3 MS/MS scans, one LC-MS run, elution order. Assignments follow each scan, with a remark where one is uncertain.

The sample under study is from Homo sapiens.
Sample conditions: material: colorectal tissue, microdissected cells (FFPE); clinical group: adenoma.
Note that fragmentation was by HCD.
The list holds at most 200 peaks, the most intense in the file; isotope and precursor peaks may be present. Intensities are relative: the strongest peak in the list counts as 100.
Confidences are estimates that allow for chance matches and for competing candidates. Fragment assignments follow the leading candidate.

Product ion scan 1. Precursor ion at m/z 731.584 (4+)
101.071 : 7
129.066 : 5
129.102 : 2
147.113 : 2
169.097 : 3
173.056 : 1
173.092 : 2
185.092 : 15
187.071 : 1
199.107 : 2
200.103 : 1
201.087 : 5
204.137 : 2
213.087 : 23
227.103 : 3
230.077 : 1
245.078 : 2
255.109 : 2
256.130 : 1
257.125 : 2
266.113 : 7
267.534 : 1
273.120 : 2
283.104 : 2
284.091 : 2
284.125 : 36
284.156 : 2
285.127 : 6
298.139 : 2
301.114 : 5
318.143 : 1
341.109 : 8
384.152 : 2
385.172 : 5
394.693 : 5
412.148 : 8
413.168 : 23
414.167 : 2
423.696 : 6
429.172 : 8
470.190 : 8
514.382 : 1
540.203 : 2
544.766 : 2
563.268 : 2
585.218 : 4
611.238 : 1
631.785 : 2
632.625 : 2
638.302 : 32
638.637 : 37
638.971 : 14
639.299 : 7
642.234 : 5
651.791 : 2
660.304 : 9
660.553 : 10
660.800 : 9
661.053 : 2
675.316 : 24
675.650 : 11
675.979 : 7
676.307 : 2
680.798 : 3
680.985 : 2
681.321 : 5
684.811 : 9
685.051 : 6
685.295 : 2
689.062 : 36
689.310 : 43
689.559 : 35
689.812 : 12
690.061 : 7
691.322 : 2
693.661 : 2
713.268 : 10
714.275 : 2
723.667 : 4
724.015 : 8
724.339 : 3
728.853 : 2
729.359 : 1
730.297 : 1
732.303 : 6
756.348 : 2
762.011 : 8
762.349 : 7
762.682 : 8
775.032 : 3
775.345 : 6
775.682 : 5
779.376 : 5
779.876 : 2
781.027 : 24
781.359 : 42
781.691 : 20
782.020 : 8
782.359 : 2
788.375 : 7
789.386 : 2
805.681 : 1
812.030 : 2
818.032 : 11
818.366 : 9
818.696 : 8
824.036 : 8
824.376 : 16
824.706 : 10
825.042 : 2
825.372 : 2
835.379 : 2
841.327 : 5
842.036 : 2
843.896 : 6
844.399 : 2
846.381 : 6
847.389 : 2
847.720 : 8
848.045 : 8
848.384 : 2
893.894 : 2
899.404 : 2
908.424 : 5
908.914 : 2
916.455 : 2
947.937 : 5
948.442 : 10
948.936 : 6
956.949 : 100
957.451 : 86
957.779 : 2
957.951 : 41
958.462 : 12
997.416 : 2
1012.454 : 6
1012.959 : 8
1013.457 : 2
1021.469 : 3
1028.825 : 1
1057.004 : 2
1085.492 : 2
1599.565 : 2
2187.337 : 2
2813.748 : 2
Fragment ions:
| m/z | ion |
|---|---|
| 101.071 | imm. Q |
| 129.102 | y1-H2O |
| 147.113 | y1 |
| 204.137 | y2 |
| 230.077 | int. GDG |
| 257.125 | int. GAQ |
| 284.125 | int. DPA |
| 285.127 | int. DPA M+1 |
| 298.139 | int. PAE |
| 301.114 | int. GDGA |
| 394.693 | y7++ |
| 413.168 | int. DPAE |
| 414.167 | int. DPAE M+1 |
| 470.190 | int. PAEGD |
| 544.766 | y10++ |
| 638.302 | y17+++ |
| 638.637 | y17+++ M+1 |
| 638.971 | y17+++ M+2 |
| 660.304 | y25++++ |
| 660.553 | y25++++ M+1 |
| 660.800 | y25++++ M+2 |
| 661.053 | y25++++ M+3 |
| 680.985 | y18+++ |
| 689.062 | y26++++ |
| 689.310 | y26++++ M+1 |
| 689.559 | y26++++ M+2 |
| 689.812 | y26++++ M+3 |
| 691.322 | y6 |
| 723.667 | y20+++ |
| 728.853 | y13++ |
| 729.359 | y13++ M+1 |
| 762.011 | y21+++ |
| 762.349 | y21+++ M+1 |
| 762.682 | y21+++ M+2 |
| 779.376 | y14++ |
| 779.876 | y14++ M+1 |
| 781.027 | y22+++ |
| 781.359 | y22+++ M+1 |
| 781.691 | y22+++ M+2 |
| 782.020 | y22+++ M+3 |
| 788.375 | y7 |
| 824.036 | y23+++ |
| 824.376 | y23+++ M+1 |
| 824.706 | y23+++ M+2 |
| 825.042 | y23+++ M+3 |
| 835.379 | y15-NH3++ |
| 843.896 | y15++ |
| 844.399 | y15++ M+1 |
| 847.720 | y24+++ |
| 899.404 | y16-H2O++ |
| 908.424 | y16++ |
| 916.455 | y8 |
| 947.937 | y17-H2O++ |
| 948.442 | y17-NH3++ |
| 948.936 | y17-NH3++ M+1 |
| 956.949 | y17++ |
| 957.451 | y17++ M+1 |
| 957.951 | y17++ M+2 |
| 1012.454 | y18-NH3++ |
| 1012.959 | y18-NH3++ M+1 |
| 1013.457 | y18-NH3++ M+2 |
Peptide: K(ac)DPAEGDGAQPEETPRDGDKPEETQGK (about even) or (ac)-KDPAEGDGAQPEETPRDGDKPEETQGK (about even)
The site of the modification is ambiguous.

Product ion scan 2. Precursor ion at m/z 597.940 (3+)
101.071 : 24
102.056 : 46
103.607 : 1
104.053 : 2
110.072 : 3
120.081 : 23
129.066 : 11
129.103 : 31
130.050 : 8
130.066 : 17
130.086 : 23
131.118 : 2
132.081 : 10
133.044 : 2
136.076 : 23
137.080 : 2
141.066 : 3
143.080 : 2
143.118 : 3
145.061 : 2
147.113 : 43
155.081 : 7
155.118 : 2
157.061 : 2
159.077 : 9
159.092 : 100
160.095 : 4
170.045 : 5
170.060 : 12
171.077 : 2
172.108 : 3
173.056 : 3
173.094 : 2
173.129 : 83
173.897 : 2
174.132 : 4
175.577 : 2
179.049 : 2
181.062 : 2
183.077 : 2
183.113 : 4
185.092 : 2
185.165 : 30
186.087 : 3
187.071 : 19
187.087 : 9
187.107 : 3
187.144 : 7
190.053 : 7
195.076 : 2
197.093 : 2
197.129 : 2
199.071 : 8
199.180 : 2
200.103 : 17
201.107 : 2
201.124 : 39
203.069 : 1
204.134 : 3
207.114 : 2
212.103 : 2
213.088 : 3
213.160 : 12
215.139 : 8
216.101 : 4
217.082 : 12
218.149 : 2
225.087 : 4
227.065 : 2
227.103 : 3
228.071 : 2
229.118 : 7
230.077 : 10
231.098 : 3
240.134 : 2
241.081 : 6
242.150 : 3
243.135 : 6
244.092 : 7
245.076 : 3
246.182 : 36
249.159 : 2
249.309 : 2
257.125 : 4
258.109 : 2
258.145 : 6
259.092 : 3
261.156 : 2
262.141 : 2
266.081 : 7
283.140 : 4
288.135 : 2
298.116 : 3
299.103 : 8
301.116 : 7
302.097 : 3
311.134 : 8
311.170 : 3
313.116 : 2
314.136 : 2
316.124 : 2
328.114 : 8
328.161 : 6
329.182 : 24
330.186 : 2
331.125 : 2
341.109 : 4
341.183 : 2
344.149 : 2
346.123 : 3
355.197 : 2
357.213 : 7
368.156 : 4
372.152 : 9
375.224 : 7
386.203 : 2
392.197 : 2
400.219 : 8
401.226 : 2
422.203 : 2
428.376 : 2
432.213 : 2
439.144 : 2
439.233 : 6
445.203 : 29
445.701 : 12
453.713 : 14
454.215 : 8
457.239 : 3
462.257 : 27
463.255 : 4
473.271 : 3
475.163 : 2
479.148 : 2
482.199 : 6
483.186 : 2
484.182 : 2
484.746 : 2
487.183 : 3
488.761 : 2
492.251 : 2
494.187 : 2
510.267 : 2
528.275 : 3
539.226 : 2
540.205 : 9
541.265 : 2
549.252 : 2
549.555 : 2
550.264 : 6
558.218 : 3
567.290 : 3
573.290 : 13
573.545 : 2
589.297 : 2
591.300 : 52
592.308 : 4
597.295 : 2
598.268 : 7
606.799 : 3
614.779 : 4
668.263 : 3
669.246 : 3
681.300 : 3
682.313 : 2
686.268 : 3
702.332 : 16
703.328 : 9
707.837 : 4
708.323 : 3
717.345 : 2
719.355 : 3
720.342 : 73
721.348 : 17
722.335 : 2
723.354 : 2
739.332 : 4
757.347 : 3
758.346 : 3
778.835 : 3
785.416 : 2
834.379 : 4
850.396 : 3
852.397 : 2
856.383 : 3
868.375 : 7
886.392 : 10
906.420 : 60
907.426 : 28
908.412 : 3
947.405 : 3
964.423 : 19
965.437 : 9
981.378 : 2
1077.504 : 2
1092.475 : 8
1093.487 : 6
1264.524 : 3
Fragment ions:
| m/z | ion |
|---|---|
| 101.071 | imm. Q |
| 102.056 | imm. E |
| 129.066 | int. AG |
| 129.103 | y1-H2O |
| 130.086 | y1-NH3 |
| 145.061 | int. GD-CO |
| 147.113 | y1 |
| 159.077 | int. GE-CO |
| 159.092 | imm. W |
| 160.095 | imm. W M+1 |
| 172.108 | int. QA-CO |
| 173.056 | int. GD |
| 173.129 | a2 |
| 174.132 | a2 M+1 |
| 183.113 | b2-H2O |
| 186.087 | int. GAG |
| 187.071 | int. GE |
| 199.071 | int. ES-H2O |
| 200.103 | int. QA |
| 201.107 | int. QA M+1 |
| 201.124 | b2 |
| 217.082 | int. ES |
| 229.118 | int. EV |
| 230.077 | int. GDG |
| 231.098 | int. EE-CO |
| 241.081 | int. EE-H2O |
| 242.150 | int. IQ |
| 244.092 | int. AGD |
| 246.182 | y2 |
| 257.125 | int. QAG |
| 259.092 | int. EE |
| 301.116 | int. GAGD |
| 302.097 | int. DGE |
| 311.170 | b3-H2O |
| 328.114 | int. EES-H2O |
| 328.161 | int. QAGA |
| 329.182 | b3 |
| 330.186 | b3 M+1 |
| 346.123 | int. EES |
| 357.213 | y3-H2O |
| 375.224 | y3 |
| 400.219 | b4 |
| 401.226 | b4 M+1 |
| 439.233 | b5-H2O |
| 445.203 | y7-NH3++ |
| 445.701 | y7-NH3++ M+1 |
| 453.713 | y7++ |
| 454.215 | y7++ M+1 |
| 457.239 | b5 |
| 462.257 | y4 |
| 510.267 | b6-H2O |
| 528.275 | b6 |
| 567.290 | b7-H2O |
| 573.290 | y5-H2O |
| 591.300 | y5 |
| 592.308 | y5 M+1 |
| 682.313 | b8-H2O |
| 702.332 | y6-H2O |
| 720.342 | y6 |
| 721.348 | y6 M+1 |
| 739.332 | b9-H2O |
| 757.347 | b9 |
| 868.375 | b10-H2O |
| 886.392 | b10 |
| 906.420 | y7 |
| 907.426 | y7 M+1 |
| 1264.524 | y11 |
Peptide: SIQAGAGDGEWEESEVK (almost certain)

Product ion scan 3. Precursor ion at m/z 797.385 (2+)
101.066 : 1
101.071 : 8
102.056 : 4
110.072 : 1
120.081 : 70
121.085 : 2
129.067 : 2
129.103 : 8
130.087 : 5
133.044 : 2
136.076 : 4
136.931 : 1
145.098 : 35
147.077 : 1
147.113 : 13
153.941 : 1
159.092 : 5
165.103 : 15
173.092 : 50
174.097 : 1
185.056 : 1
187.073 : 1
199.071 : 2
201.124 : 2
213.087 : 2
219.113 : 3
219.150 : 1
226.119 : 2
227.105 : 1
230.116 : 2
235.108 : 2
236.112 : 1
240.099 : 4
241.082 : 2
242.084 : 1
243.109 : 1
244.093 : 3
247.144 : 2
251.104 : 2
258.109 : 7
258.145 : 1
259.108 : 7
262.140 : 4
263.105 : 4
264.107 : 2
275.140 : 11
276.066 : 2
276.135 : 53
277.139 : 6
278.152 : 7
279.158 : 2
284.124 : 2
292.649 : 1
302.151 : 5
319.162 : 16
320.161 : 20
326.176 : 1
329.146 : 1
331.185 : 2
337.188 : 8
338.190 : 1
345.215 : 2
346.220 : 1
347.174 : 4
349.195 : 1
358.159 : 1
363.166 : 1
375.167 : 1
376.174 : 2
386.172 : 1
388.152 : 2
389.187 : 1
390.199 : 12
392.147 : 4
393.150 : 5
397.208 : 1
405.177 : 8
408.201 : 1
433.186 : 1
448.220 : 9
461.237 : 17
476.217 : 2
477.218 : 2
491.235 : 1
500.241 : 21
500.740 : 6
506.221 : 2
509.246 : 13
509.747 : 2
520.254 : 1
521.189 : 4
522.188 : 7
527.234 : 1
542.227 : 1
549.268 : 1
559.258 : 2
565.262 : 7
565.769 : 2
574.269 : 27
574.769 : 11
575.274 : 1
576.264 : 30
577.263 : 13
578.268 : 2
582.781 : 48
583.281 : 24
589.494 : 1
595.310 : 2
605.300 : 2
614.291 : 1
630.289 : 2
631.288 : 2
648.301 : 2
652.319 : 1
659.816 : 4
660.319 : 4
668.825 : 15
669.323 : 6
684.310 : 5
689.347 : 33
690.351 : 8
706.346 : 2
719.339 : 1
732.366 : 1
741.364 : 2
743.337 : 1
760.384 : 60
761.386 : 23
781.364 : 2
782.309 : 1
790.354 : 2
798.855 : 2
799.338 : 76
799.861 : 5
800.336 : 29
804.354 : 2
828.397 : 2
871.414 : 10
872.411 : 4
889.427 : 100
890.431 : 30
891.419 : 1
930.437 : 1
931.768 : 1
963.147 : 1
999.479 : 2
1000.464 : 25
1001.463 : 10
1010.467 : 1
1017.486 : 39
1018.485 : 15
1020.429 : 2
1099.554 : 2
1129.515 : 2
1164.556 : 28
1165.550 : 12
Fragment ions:
| m/z | ion |
|---|---|
| 101.071 | imm. Q |
| 102.056 | imm. E |
| 120.081 | imm. F |
| 121.085 | imm. F M+1 |
| 129.067 | int. AG |
| 129.103 | y1-H2O |
| 130.087 | y1-NH3 |
| 145.098 | int. TA-CO |
| 147.113 | y1 |
| 173.092 | int. TA |
| 174.097 | int. TA M+1 |
| 187.073 | int. DA |
| 219.113 | int. AF |
| 230.116 | int. QE-CO |
| 240.099 | int. QE-H2O |
| 244.093 | int. AGD |
| 258.109 | int. QE |
| 258.145 | b2 |
| 262.140 | y2 |
| 276.135 | int. FQ |
| 277.139 | int. FQ M+1 |
| 302.151 | int. TAF-H2O |
| 319.162 | y3 |
| 320.161 | int. TAF |
| 329.146 | int. QEA |
| 347.174 | int. AFQ |
| 390.199 | y4 |
| 405.177 | int. FQE |
| 448.220 | int. TAFQ |
| 461.237 | y5 |
| 476.217 | int. AFQE |
| 500.241 | y10-H2O++ |
| 500.740 | y10-H2O++ M+1 |
| 509.246 | y10++ |
| 509.747 | y10++ M+1 |
| 574.269 | y11-NH3++ |
| 574.769 | y11-NH3++ M+1 |
| 575.274 | y11-NH3++ M+2 |
| 576.264 | y6 |
| 577.263 | y6 M+1 |
| 578.268 | y6 M+2 |
| 582.781 | y11++ |
| 583.281 | y11++ M+1 |
| 659.816 | y13-H2O++ |
| 660.319 | y13-H2O++ M+1 |
| 668.825 | y13++ |
| 669.323 | y13++ M+1 |
| 689.347 | y7 |
| 690.351 | y7 M+1 |
| 760.384 | y8 |
| 761.386 | y8 M+1 |
| 871.414 | y9-H2O |
| 872.411 | y9-H2O M+1 |
| 889.427 | y9 |
| 890.431 | y9 M+1 |
| 999.479 | y10-H2O |
| 1000.464 | y10-NH3 |
| 1001.463 | y10-NH3 M+1 |
| 1017.486 | y10 |
| 1018.485 | y10 M+1 |
| 1164.556 | y11 |
| 1165.550 | y11 M+1 |
Peptide: SK(ac)TAFQEALDAAGDK (more likely than not) or (ac)-SKTAFQEALDAAGDK (less likely)
The site of the modification is ambiguous.